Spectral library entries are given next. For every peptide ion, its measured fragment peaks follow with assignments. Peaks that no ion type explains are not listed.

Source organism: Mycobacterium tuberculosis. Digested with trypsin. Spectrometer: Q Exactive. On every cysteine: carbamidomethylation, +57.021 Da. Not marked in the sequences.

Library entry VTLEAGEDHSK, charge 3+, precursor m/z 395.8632
[102.055] 32 <imm E>
[110.072] 39 <imm H>
[129.102] 100 <y1-H2O>
[147.113] 36 <y1>
[173.128] 35 <a2>
[234.145] 18 <y2>
[371.203] 31 <y3>
[486.231] 17 <y4>
[672.296] 22 <y6>
[743.326] 43 <y7>
How sure: 99%

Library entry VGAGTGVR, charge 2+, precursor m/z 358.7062
[157.098] 46 <b2>
[175.118] 44 <y1>
[331.213] 17 <y3>
[432.262] 17 <y4>
[617.338] 100 <y7>
How sure: 98%

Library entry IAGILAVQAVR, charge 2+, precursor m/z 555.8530
[175.118] 55 <y1>
[185.129] 40 <b2>
[242.149] 59 <b3>
[643.395] 63 <y6>
[756.464] 100 <y7>
[926.583] 79 <y9>
How sure: 99%